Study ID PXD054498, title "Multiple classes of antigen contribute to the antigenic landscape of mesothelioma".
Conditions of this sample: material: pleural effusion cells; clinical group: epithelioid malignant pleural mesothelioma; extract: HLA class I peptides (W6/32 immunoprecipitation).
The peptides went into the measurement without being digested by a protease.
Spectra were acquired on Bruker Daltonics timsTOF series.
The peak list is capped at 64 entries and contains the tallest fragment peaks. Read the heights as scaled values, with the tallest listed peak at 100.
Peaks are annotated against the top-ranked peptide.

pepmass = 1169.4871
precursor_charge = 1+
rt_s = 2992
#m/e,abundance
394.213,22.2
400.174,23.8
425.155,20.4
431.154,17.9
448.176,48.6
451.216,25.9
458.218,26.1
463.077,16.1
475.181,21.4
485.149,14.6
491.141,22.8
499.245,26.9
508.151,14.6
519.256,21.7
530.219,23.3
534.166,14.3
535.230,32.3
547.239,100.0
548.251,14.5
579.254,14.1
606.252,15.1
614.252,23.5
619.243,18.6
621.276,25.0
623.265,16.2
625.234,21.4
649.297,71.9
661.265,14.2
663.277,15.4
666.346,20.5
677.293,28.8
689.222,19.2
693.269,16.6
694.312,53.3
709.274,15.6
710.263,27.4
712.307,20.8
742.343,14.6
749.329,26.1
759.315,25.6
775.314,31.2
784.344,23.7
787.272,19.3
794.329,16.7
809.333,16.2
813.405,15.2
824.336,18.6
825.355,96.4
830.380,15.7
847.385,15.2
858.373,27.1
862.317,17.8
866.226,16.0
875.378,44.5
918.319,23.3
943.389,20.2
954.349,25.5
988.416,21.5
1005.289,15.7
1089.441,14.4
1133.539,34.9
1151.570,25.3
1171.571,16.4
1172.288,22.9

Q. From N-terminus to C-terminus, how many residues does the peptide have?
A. A total of 9 residues.

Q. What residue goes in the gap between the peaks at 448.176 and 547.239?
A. They sit 99.063 apart, and that matches valine (V) (residue mass 99.068).

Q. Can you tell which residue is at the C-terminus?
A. Tyrosine (Y).

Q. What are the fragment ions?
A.
  623.265 y4
  448.176 b4
  547.239 b5
  694.312 b6
  825.355 b7
  988.416 b8
  431.154 b4-NH3
  530.219 b5-NH3
  677.293 b6-NH3
  519.256 a5
  400.174 int. EGNV
  548.251 b5 iso1

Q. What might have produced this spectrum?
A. FEGNVFMYY
Estimated probability: 99%

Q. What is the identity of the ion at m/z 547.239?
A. The signal at m/z 547.239 is annotated b5: the first 5 residues (FEGNV), charge 1+.

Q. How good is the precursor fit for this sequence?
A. Calc. m/z 1169.4972, error -8.6 ppm.

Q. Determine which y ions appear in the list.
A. y4.

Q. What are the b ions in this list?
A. b4, b5, b6, b7 and b8.